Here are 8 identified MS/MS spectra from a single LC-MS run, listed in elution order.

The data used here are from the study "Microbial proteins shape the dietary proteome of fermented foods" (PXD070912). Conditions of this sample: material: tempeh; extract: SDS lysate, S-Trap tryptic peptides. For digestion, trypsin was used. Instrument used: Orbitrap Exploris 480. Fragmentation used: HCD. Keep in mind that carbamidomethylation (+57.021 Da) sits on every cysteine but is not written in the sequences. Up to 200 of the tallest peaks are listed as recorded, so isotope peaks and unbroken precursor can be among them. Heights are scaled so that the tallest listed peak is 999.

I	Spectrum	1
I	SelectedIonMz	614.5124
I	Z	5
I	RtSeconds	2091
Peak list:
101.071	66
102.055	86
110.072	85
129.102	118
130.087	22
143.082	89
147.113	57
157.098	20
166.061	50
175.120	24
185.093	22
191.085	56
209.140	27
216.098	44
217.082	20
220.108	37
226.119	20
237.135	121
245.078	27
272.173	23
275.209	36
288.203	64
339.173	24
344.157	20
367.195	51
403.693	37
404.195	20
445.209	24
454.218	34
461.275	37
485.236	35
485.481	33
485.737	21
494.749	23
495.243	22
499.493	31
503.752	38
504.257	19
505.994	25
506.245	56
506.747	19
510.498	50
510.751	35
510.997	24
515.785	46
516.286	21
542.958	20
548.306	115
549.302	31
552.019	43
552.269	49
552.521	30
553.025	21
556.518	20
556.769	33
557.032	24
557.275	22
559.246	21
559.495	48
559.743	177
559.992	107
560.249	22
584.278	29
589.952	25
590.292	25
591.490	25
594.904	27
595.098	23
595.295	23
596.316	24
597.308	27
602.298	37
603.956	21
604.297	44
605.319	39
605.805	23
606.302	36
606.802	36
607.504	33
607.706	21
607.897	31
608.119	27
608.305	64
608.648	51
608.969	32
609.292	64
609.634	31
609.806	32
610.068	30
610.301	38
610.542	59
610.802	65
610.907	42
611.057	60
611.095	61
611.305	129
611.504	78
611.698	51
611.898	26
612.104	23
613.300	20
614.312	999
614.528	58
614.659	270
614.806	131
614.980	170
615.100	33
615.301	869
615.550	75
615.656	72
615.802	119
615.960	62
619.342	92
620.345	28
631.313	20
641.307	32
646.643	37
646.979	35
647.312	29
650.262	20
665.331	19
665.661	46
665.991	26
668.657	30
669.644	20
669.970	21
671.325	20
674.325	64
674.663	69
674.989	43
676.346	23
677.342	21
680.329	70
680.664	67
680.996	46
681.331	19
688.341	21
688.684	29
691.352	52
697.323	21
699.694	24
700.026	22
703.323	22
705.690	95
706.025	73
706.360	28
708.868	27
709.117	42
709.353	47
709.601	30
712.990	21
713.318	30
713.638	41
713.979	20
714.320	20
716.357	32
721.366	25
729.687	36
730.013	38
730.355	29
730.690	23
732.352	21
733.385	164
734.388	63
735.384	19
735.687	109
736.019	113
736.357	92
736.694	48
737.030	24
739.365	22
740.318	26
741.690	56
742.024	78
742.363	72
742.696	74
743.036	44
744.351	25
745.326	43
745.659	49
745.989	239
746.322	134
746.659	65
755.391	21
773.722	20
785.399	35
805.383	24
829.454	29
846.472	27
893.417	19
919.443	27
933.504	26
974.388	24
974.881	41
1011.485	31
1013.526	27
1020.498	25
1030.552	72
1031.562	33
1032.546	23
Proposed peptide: VHTTTHETVVTTHNHNQTPSINASGEKK - 99%
Precursor error: +6.0 ppm; Bond coverage: 16 of 27; Neutral mass: 3067.526 Da
Labelled peaks: imm Q 101.071, imm E 102.055, imm H 110.072, y1-18 129.102, y1-17 130.087, y1 147.113, a2 209.140, ASG internal 216.098, b2 237.135, y2 275.209, b6^2 339.173, NQT internal 344.157, y7^2 367.195, b7^2 403.693, b7^2+i 404.195, b8-18^2 445.209, b8^2 454.218, y4 461.275, b9-18^2 494.749, b9^2 503.752, b9^2+i 504.257, y10^2 515.785, y10^2+i 516.286, y5 548.306, b16^3 603.956, parent-18^5 610.907, parent-17^5 611.095, y6 619.342, y6+i 620.345, b17^3 646.643, b17^3+i 646.979, b17^3+2i 647.312, b18^3 680.329, b18^3+i 680.664, b18^3+2i 680.996, b18^3+3i 681.331, y19^3 688.341, y7-17 716.357, y20^3 721.366, y7 733.385, y7+i 734.388, b20^3 741.690, b20^3+i 742.024, b20^3+2i 742.363, b20^3+3i 742.696, y8-17 829.454, y8 846.472, y9 933.504, b18-17^2 1011.485, y10-17 1013.526, y10 1030.552, y10+i 1031.562

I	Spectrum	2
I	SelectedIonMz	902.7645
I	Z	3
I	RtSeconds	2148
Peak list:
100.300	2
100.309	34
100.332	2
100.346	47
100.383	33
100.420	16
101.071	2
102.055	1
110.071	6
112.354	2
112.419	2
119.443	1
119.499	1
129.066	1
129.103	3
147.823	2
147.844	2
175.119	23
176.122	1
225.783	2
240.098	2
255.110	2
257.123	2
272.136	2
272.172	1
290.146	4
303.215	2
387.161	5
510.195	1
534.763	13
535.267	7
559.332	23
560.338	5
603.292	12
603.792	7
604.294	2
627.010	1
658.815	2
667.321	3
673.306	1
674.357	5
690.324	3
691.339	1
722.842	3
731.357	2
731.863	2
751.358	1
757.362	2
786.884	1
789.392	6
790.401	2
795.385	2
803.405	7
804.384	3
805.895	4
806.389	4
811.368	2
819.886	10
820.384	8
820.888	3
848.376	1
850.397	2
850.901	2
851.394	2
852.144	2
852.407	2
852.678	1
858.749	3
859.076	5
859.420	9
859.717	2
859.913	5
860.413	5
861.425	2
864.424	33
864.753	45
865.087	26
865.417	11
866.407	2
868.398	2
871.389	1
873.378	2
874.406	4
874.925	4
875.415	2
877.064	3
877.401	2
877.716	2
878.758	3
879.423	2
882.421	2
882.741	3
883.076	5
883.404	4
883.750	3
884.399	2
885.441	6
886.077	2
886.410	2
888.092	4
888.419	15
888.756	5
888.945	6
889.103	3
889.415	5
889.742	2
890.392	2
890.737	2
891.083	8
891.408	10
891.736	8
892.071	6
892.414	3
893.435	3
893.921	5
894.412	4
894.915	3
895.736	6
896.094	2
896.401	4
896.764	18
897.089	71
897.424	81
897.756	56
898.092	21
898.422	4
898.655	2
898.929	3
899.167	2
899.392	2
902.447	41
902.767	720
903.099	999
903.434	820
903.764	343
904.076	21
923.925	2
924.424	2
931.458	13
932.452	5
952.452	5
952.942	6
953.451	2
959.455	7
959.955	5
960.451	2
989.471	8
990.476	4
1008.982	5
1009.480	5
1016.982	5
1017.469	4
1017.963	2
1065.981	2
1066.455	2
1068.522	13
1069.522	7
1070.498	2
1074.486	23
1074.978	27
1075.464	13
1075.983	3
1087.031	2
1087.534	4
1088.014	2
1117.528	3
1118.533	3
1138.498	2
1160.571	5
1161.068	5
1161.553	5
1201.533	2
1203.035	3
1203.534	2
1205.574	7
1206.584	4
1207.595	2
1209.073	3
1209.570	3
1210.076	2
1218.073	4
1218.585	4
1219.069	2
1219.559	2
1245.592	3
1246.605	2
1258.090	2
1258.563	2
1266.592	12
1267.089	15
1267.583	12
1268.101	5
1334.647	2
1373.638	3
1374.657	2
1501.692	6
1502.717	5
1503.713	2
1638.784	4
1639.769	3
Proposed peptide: DRDFGVVAEQQQQHHQEDQQKR - 99%
Precursor error: +2.3 ppm; Bond coverage: 20 of 21; Neutral mass: 2705.272 Da
Labelled peaks: imm Q 101.071, imm E 102.055, imm H 110.071, y1 175.119, y1+i 176.122, b2-17 255.110, QQ internal 257.123, b2 272.136, y2 303.215, b3 387.161, HQED internal 510.195, y8^2 534.763, y8^2+i 535.267, y4 559.332, y4+i 560.338, y9^2 603.292, y9^2+i 603.792, y9^2+2i 604.294, y10-17^2 658.815, y10^2 667.321, b6-17 673.306, y5 674.357, b6 690.324, y11-17^2 722.842, y11^2 731.357, y11^2+i 731.863, b13^2 751.358, y12-17^2 786.884, b7 789.392, b7+i 790.401, y12^2 795.385, y6 803.405, b14-17^2 811.368, b14^2 819.886, b14^2+i 820.384, b14^2+2i 820.888, y13-18^2 850.397, y13-17^2 850.901, y13^2 859.420, y21^3 864.424, y21^3+i 864.753, y21^3+2i 865.087, y21^3+3i 865.417, b15-18^2 879.423, b15^2 888.419, parent-18^3 896.764, parent-17^3 897.089, parent-17^3+i 897.424, parent-17^3+2i 897.756, parent-17^3+3i 898.092, parent^3 902.767, parent^3+i 903.099, parent^3+2i 903.434, parent^3+3i 903.764, y14^2 923.925, y14^2+i 924.424, y7 931.458, b16^2 952.452, y15^2 959.455, y15^2+i 959.955, y15^2+2i 960.451, b9 989.471, b9+i 990.476, y16^2 1008.982, y16^2+i 1009.480, b17^2 1016.982, b18-17^2 1065.981, y8 1068.522, y8+i 1069.522, b18^2 1074.486, y18^2 1087.031, y18^2+i 1087.534, b10 1117.528, b10+i 1118.533, b19^2 1138.498, y19^2 1160.571, y19^2+i 1161.068, y9 1205.574, y9+i 1206.584, y9+2i 1207.595, y20-18^2 1209.073, y20-18^2+i 1209.570, y20-18^2+2i 1210.076, y20^2 1218.073, y20^2+i 1218.585, b11 1245.592, b11+i 1246.605, b21-17^2 1258.090, b21^2 1266.592, b21^2+i 1267.089, b21^2+2i 1267.583, b12 1373.638, b13 1501.692, b14 1638.784

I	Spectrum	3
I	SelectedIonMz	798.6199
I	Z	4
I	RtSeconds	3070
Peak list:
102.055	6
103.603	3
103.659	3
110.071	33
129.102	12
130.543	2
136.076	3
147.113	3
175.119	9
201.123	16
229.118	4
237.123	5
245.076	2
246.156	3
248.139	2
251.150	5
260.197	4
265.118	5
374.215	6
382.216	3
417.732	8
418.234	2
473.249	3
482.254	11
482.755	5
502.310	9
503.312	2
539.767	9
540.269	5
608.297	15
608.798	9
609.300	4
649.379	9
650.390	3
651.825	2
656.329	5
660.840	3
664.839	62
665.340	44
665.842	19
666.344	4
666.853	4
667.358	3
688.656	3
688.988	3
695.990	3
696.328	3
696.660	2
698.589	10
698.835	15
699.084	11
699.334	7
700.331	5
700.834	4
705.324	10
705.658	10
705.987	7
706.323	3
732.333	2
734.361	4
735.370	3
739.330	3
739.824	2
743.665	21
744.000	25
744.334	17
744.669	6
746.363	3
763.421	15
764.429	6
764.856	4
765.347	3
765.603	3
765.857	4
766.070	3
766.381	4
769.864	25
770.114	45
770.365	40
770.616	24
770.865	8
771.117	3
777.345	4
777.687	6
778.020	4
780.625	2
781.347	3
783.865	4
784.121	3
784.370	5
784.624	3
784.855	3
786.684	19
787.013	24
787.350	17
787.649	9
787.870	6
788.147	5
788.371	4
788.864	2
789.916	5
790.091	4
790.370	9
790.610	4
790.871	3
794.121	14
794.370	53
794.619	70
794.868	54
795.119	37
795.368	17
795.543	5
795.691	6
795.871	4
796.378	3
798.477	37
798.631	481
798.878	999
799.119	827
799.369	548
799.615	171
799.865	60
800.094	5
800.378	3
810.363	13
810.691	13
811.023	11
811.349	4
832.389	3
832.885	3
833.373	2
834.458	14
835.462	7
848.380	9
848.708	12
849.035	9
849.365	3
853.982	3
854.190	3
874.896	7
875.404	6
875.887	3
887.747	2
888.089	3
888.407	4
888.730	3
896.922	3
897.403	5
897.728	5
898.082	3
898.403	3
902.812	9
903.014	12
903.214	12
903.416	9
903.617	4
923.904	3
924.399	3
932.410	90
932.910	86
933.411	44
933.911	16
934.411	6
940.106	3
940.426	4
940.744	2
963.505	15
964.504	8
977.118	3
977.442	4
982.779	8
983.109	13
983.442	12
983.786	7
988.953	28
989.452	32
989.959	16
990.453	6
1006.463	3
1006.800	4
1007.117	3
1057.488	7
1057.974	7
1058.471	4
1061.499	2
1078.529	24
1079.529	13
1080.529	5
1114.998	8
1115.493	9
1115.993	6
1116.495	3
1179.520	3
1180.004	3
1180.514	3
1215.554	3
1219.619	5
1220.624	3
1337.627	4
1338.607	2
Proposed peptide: DIGDINRTNERDEGYDLHDEANFKQAR - 99%
Precursor error: -5.0 ppm; Bond coverage: 17 of 26; Neutral mass: 3190.450 Da
Labelled peaks: imm E 102.055, imm H 110.071, imm Y 136.076, y1 175.119, a2 201.123, b2 229.118, DE internal 245.076, y2 246.156, LH internal 251.150, y3 374.215, y6^2 382.216, y7^2 417.732, y7^2+i 418.234, y8-18^2 473.249, y8^2 482.254, y8^2+i 482.755, y4 502.310, y4+i 503.312, y9^2 539.767, y9^2+i 540.269, y10^2 608.297, y10^2+i 608.798, y10^2+2i 609.300, y5 649.379, y11-17^2 656.329, y11^2 664.839, y11^2+i 665.340, y11^2+2i 665.842, y11^2+3i 666.344, y17^3 688.656, y17^3+i 688.988, b18^3 705.324, b18^3+i 705.658, b18^3+2i 705.987, b18^3+3i 706.323, b19^3 743.665, b19^3+i 744.000, b19^3+2i 744.334, b19^3+3i 744.669, y6 763.421, y6+i 764.429, b13^2 764.856, b7-18 766.381, y26^4 769.864, y26^4+i 770.114, y26^4+2i 770.365, y26^4+3i 770.616, b14-17^2 784.855, b20^3 786.684, b20^3+i 787.013, b20^3+2i 787.350, parent-18^4 794.121, parent-17^4 794.370, parent-17^4+i 794.619, parent-17^4+2i 794.868, parent-17^4+3i 795.119, b21^3 810.363, b21^3+i 810.691, b21^3+2i 811.023, y14^2 832.389, y14^2+i 832.885, y7 834.458, y7+i 835.462, b22^3 848.380, b22^3+i 848.708, b22^3+2i 849.035, b22^3+3i 849.365, b15^2 874.896, b15^2+i 875.404, y15-17^2 888.407, y15^2 896.922, b23^3 897.403, b16-17^2 923.904, b16-17^2+i 924.399, b16^2 932.410, b16^2+i 932.910, b16^2+2i 933.411, b16^2+3i 933.911, y8 963.505, y8+i 964.504, b25^3 982.779, b25^3+i 983.109, b25^3+2i 983.442, b17^2 988.953, b17^2+i 989.452, b17^2+2i 989.959, b17^2+3i 990.453, b26^3 1006.463, b26^3+i 1006.800, b18^2 1057.488, y9-17 1061.499, y9 1078.529, y9+i 1079.529, y9+2i 1080.529, b19^2 1114.998, b19^2+i 1115.493, b19^2+2i 1115.993, b19^2+3i 1116.495, b20^2 1179.520

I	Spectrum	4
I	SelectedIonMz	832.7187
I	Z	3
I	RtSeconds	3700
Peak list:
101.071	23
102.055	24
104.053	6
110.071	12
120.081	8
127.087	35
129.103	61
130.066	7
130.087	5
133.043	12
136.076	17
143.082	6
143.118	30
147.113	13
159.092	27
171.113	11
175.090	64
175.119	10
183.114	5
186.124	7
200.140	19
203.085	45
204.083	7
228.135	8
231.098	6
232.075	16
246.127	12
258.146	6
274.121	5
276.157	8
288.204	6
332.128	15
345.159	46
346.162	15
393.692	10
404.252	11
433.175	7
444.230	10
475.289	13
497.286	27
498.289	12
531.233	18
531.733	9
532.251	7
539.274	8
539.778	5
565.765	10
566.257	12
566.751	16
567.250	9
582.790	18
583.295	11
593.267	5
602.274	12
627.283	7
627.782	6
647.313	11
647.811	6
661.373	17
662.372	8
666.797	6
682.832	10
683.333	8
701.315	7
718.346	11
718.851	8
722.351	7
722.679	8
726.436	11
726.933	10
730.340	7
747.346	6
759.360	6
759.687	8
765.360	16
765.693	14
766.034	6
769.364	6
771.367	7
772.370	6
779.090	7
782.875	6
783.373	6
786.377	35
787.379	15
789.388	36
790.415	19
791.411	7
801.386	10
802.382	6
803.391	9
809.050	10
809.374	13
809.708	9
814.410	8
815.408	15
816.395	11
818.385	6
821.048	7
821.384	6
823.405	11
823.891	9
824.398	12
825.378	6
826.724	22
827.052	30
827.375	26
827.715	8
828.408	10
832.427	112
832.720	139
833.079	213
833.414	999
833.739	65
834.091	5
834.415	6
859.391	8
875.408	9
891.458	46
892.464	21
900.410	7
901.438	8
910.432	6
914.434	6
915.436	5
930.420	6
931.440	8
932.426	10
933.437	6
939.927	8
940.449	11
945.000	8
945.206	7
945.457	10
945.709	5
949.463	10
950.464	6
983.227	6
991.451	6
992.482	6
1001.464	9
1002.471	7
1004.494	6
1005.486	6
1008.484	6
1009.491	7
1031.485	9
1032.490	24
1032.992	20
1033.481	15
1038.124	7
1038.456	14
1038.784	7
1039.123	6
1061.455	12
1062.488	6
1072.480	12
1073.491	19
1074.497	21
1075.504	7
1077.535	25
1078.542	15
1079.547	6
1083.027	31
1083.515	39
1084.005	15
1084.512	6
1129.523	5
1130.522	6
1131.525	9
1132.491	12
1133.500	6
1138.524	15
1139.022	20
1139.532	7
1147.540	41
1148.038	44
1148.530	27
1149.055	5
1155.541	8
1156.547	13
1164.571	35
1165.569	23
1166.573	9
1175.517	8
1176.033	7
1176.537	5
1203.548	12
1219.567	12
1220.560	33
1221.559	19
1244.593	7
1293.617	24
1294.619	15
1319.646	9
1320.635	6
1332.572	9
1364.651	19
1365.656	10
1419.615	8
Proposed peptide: AMETGKEGQEAAESWTEWAKEK - 99%
Precursor error: +2.7 ppm; Bond coverage: 18 of 21; Neutral mass: 2495.134 Da
Labelled peaks: imm Q 101.071, imm E 102.055, imm M 104.053, y1-18 129.103, y2-17^2 130.066, y1-17 130.087, AA internal 143.082, y1 147.113, imm W 159.092, a2 175.090, GK internal 186.124, AK internal 200.140, b2 203.085, ET internal 231.098, y2-18 258.146, SW internal 274.121, y2 276.157, b3 332.128, y3 404.252, b4 433.175, y4 475.289, b10^2 531.233, b10^2+i 531.733, y8^2 539.274, y8^2+i 539.778, b11^2 566.751, b11^2+i 567.250, y9^2 582.790, y9^2+i 583.295, b12-18^2 593.267, b12^2 602.274, y10^2 647.313, y10^2+i 647.811, y5 661.373, y5+i 662.372, b13^2 666.797, y11^2 682.832, y11^2+i 683.333, b14-18^2 701.315, y12^2 718.346, y12^2+i 718.851, b7 747.346, y20^3 765.360, y20^3+i 765.693, y13^2 782.875, y13^2+i 783.373, y6 790.415, parent-18^3 826.724, parent-18^3+i 827.052, parent^3 832.720, y15^2 875.408, y7 891.458, y7+i 892.464, b9 932.426, b9+i 933.437, y16^2 939.927, y18^2 1032.490, y18^2+i 1032.992, b10 1061.455, y19-17^2 1074.497, y8 1077.535, y8+i 1078.542, y8+2i 1079.547, y19^2 1083.027, b11 1132.491, b11+i 1133.500, y20-18^2 1138.524, y20-18^2+i 1139.022, y20-18^2+2i 1139.532, y20^2 1147.540, y20^2+i 1148.038, y20^2+2i 1148.530, y9 1164.571, y9+i 1165.569, y9+2i 1166.573, b21^2 1175.517, b12 1203.548, y10 1293.617, y10+i 1294.619, b13 1332.572, y11 1364.651, y11+i 1365.656, b14 1419.615

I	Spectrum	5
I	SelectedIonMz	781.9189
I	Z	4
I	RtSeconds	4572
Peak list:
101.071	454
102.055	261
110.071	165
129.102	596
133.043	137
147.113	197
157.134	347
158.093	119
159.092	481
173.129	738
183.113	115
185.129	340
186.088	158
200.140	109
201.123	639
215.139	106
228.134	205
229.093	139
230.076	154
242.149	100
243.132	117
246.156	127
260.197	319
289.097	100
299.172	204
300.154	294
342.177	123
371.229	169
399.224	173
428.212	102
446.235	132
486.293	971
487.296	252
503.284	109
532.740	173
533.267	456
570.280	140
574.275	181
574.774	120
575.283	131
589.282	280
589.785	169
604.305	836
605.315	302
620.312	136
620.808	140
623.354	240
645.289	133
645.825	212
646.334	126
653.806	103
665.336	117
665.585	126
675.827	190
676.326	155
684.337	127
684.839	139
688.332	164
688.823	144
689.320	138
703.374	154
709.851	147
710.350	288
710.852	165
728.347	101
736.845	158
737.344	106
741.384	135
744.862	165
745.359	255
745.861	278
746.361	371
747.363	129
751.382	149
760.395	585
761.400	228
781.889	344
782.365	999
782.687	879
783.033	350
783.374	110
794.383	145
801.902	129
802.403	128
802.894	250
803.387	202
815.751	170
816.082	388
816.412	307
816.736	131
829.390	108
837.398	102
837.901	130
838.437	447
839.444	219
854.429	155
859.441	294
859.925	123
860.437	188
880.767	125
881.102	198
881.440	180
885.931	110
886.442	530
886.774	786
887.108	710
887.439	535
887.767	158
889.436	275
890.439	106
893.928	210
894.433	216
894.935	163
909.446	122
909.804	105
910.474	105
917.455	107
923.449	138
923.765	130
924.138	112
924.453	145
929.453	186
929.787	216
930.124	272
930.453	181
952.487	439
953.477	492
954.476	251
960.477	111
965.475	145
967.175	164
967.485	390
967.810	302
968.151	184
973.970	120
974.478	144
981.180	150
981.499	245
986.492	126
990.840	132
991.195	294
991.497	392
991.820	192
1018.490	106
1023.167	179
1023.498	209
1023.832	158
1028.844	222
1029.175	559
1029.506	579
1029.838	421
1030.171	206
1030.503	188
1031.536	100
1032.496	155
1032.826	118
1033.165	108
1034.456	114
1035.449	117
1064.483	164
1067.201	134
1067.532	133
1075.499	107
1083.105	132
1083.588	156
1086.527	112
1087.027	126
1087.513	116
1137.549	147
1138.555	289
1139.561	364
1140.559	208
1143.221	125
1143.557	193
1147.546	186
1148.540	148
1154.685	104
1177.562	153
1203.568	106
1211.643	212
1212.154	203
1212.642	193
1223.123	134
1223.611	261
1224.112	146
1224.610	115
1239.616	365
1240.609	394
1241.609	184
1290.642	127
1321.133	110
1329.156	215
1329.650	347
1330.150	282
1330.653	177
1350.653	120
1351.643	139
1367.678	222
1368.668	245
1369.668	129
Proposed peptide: LADVLTGATAKLPADKAATLQDAEGVASAEAR - 90%
Precursor error: +1.7 ppm; Bond coverage: 15 of 31; Neutral mass: 3123.646 Da
Labelled peaks: imm Q 101.071, imm E 102.055, a2 157.134, y1-17 158.093, b2 185.129, y2 246.156, b3 300.154, a4 371.229, b4 399.224, y4 446.235, y5 533.267, y6 604.305, y7 703.374, y15^2 744.862, y15^2+i 745.359, y15^2+2i 745.861, y15^2+3i 746.361, y8 760.395, y8+i 761.400, y9 889.436, y9+i 890.439, y10 960.477, y11 1075.499, b22^2 1083.105, b12 1154.685, y12 1203.568, b25^2 1211.643, b25^2+i 1212.154

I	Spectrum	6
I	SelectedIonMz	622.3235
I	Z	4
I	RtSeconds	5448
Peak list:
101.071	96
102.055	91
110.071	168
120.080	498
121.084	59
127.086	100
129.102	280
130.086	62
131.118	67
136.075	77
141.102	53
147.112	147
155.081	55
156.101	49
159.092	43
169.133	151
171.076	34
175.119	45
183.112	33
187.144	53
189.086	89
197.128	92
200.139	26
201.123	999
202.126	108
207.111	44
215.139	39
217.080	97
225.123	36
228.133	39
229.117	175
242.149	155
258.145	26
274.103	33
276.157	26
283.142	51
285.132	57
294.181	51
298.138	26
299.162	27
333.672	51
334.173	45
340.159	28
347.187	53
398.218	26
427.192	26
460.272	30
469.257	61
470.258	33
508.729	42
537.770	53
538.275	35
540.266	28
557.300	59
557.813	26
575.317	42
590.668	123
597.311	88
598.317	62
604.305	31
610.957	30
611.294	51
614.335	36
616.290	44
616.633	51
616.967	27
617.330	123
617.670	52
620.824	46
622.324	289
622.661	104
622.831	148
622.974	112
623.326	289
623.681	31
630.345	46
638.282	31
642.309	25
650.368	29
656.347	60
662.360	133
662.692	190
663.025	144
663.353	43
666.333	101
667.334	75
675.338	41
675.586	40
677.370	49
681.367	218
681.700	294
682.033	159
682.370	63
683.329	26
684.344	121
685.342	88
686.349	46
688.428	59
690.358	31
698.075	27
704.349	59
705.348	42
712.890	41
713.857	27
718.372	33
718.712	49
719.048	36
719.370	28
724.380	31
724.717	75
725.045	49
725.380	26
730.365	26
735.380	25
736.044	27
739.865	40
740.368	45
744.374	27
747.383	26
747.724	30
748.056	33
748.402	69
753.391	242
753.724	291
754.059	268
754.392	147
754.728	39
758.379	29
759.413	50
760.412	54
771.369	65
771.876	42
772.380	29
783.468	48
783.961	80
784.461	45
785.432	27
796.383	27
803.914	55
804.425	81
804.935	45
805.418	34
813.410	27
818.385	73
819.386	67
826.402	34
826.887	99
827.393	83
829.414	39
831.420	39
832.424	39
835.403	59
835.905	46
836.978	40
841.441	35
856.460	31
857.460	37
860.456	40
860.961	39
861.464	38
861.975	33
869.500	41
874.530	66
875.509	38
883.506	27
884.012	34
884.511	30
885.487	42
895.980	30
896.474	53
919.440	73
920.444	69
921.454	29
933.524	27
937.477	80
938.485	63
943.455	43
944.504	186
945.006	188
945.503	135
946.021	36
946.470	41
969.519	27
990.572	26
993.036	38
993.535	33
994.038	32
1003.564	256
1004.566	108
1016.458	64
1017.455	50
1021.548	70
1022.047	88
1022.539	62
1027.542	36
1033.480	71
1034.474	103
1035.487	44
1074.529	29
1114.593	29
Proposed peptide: DISEGPPAIKLSGFHGTELGWFK - 99%
Precursor error: +0.3 ppm; Bond coverage: 15 of 22; Neutral mass: 2485.265 Da
Labelled peaks: imm E 102.055, imm H 110.071, imm F 120.080, imm F+i 121.084, y1-18 129.102, y1-17 130.086, y1 147.112, imm W 159.092, a2 201.123, a2+i 202.126, b2 229.117, LSG internal 258.145, SEG internal 274.103, y2 294.181, b3-18 298.138, y9^2 537.770, y9^2+i 538.275, parent^4 622.324, y5 650.368, y18^3 662.360, y18^3+i 662.692, y18^3+2i 663.025, y19^3 681.367, y19^3+i 681.700, y19^3+2i 682.033, y19^3+3i 682.370, y12^2 683.329, y20^3 724.380, y20^3+i 724.717, y20^3+2i 725.045, y20^3+3i 725.380, y13^2 739.865, y13^2+i 740.368, y21^3 753.391, y21^3+i 753.724, y21^3+2i 754.059, y21^3+3i 754.392, b16^2 803.914, y15^2 860.456, y15^2+i 860.961, y15^2+2i 861.464, y16^2 895.980, y16^2+i 896.474, y8 937.477, y8+i 938.485, y17^2 944.504, y17^2+i 945.006, y17^2+2i 945.503, y18^2 993.036, y18^2+i 993.535, y18^2+2i 994.038, y19^2 1021.548, y19^2+i 1022.047, y19^2+2i 1022.539, y9 1074.529
Probable co-eluting peptide: HFLAQSFNTNEDIAEK, 3+, precursor 621.96. Ions: y2 276.157, b2 285.132, b3 398.218, y4 460.272, b4 469.257, b5 597.311, b6 684.344, y6 704.349, y7 818.385, y8 919.440, y9 1033.480

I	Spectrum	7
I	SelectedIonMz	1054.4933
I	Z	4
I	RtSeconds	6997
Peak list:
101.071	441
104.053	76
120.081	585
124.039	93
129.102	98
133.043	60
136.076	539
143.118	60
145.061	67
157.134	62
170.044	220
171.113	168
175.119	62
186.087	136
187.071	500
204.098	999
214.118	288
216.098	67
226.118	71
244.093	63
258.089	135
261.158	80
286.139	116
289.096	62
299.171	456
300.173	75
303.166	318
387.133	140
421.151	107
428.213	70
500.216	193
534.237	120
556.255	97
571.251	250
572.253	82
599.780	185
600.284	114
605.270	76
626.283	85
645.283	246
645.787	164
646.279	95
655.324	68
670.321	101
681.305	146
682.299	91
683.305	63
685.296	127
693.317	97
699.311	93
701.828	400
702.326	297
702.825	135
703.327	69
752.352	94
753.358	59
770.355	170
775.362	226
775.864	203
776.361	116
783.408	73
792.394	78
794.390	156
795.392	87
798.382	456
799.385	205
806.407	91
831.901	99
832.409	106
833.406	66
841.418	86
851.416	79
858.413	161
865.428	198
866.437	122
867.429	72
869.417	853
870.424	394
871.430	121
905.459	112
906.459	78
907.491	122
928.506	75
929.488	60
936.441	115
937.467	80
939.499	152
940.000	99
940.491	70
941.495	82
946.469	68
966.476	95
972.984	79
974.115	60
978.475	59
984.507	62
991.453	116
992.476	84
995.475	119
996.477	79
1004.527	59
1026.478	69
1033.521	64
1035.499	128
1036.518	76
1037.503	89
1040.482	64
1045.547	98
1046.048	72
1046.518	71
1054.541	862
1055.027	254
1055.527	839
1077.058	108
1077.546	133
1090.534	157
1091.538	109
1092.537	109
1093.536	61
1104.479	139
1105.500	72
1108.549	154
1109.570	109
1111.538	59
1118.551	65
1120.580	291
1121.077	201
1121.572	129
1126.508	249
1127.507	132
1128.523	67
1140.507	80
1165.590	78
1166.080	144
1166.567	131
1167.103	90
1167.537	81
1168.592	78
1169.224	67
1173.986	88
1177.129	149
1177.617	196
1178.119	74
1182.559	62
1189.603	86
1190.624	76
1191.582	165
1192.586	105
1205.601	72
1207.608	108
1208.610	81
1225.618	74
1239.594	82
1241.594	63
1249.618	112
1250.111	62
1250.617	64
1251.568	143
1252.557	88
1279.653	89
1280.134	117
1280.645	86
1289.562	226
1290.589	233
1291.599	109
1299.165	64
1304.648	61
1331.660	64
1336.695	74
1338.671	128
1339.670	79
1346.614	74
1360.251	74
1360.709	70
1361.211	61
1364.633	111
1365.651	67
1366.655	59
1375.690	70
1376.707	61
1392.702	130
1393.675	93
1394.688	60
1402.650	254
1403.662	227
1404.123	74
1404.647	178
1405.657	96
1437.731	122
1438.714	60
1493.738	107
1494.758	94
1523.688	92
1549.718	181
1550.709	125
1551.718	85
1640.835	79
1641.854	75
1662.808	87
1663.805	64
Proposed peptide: VAQPCEIAPCYLFLATCQDSSYFTGQVLHPNGGMVVNA - 99%
Precursor error: +1.7 ppm; Bond coverage: 21 of 37; Neutral mass: 4213.944 Da
Labelled peaks: imm Q 101.071, imm M 104.053, imm F 120.081, imm C(cam) 133.043, imm Y 136.076, a2 143.118, b2 171.113, y2-18 186.087, y2-17 187.071, y2 204.098, VN internal 214.118, QD-28 internal 216.098, QP internal 226.118, QD internal 244.093, PC internal 258.089, LF internal 261.158, y3-17 286.139, CQ internal 289.096, b3 299.171, b3+i 300.173, y3 303.166, PCE internal 387.133, PCY internal 421.151, PCEI internal 500.216, PCYL internal 534.237, b5 556.255, PCEIA internal 571.251, PCEIA internal+i 572.253, PCYLF internal 681.305, b6 685.296, PCYLFL internal 794.390, PCYLFL internal+i 795.392, b7 798.382, b7+i 799.385, a8 841.418, b8-18 851.416, y9 858.413, b8 869.417, b8+i 870.424, b8+2i 871.430, b9 966.476, y10 995.475, y10+i 996.477, y11 1108.549, b10 1126.508, b10+i 1127.507, y12 1207.608, y12+i 1208.610, b11 1289.562, y14-17 1375.690, y14 1392.702, b12 1402.650, b12+i 1403.662, parent^3 1405.657, y15 1493.738, b13 1549.718, b13+i 1550.709, b13+2i 1551.718, y16 1640.835, b14 1662.808, b14+i 1663.805

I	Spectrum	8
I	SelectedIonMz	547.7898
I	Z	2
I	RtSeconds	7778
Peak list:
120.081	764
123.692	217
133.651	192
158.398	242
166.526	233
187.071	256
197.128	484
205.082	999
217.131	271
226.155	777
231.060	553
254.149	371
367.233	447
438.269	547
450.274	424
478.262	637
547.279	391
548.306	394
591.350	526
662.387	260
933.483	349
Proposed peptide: [Gln->pyro-Glu]-QLPGVLALDDA - 90%
Precursor error: -0.5 ppm; Bond coverage: 4 of 10; Neutral mass: 1093.565 Da
Labelled peaks: y2-18 187.071, a2 197.128, y2 205.082, PGV internal 254.149, LPGV internal 367.233, PGVLA internal 438.269, a5 450.274, b5 478.262, b6 591.350, b7 662.387